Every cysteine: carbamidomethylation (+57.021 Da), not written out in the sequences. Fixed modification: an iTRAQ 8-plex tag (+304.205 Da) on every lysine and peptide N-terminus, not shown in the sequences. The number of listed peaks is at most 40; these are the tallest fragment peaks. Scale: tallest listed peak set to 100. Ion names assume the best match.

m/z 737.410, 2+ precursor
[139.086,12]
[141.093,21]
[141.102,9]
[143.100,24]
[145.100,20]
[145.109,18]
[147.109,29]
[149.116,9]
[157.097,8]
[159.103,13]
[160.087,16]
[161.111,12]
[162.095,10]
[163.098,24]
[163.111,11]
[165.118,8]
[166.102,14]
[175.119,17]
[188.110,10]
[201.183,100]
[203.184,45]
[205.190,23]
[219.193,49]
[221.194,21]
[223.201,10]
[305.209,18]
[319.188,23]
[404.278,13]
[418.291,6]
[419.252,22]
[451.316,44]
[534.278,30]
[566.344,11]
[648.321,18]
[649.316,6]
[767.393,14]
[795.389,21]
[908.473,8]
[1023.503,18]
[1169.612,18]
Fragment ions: y1 +K = 451.316, y2 +D = 566.344, b1 +N = 419.252, b2 +D = 534.278, b3 +N = 648.321, b4 +F = 795.389, b5 +I = 908.473, b6 +D = 1023.503, a4 = 767.393, tag ion = 305.209
Sequence: NDNFIDK
ID confidence: 0.99
Lower-ranked matches: nothing close
Molecular formula: C51[13C]14H104N16[15N]2O20
Calculated monoisotopic mass: 1472.8085 Da
Matched intensity: 25%
Organism: Microcystis aeruginosa
Residues the ladder does not order: none

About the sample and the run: Derived from Microcystis aeruginosa. The sample: strain: FACHB-905; material: cells; medium: BG-11 with varied phosphorus; time: 7 days; mixed conditions: phosphorus 5.4 mg/L (2 replicates), 0.054 mg/L (3 replicates), 0 mg/L (3 replicates); fraction: SCX fraction 9. Enzyme used for proteolysis: trypsin. Peptides were fragmented with HCD and the spectra were recorded on Q Exactive HF.